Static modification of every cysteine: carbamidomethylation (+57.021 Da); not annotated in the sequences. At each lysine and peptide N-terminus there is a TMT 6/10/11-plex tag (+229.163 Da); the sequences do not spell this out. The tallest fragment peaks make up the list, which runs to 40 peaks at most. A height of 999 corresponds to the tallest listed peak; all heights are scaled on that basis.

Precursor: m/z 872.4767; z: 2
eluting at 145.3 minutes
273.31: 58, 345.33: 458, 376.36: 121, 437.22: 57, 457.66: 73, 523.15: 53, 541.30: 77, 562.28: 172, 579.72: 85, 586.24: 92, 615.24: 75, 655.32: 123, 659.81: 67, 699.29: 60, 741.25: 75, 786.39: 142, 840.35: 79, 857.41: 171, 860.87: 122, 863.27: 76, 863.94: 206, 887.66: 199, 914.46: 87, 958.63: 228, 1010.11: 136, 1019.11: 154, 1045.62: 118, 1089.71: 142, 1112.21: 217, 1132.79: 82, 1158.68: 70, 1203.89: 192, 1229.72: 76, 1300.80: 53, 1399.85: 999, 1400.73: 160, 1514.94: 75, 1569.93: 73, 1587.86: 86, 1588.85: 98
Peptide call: DPVNMAGMLAAGVLR
Match confidence: near certain, 99%
Lower-ranked matches: none found
Modifications: only the fixed ones
Chemical formula: C72[13C]4H131N20[15N]O21S2
Calculated monoisotopic mass: 1742.9374 Da
Precursor mass error: +0.8 ppm
Share of listed intensity explained: 63%
Bond coverage: 11 of 14
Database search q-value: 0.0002
Protein's organism: Paratrimastix pyriformis
Observed mass: 1742.939 Da
Ions assigned:
586.24: y6
699.29: y7
887.66: y9
958.63: y10
1089.71: y11
1203.89: y12
1399.85: y14
345.33: b1
541.30: b3
655.32: b4
786.39: b5
857.41: b6
914.46: b7
1045.62: b8
1158.68: b9
1229.72: b10
1300.80: b11
1569.93: b14
840.35: b6-17
1400.73: y14 M+1

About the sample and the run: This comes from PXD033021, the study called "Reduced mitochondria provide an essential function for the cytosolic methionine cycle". Origin (species): Paratrimastix pyriformis. The sample: material: cells; tmt channels: differential centrifugation subcellular fractions (LOPIT). Protein cleavage by trypsin. Which instrument and fragmentation? Orbitrap Fusion and CID. MS2 resolution: low (0.5 m/z tolerance).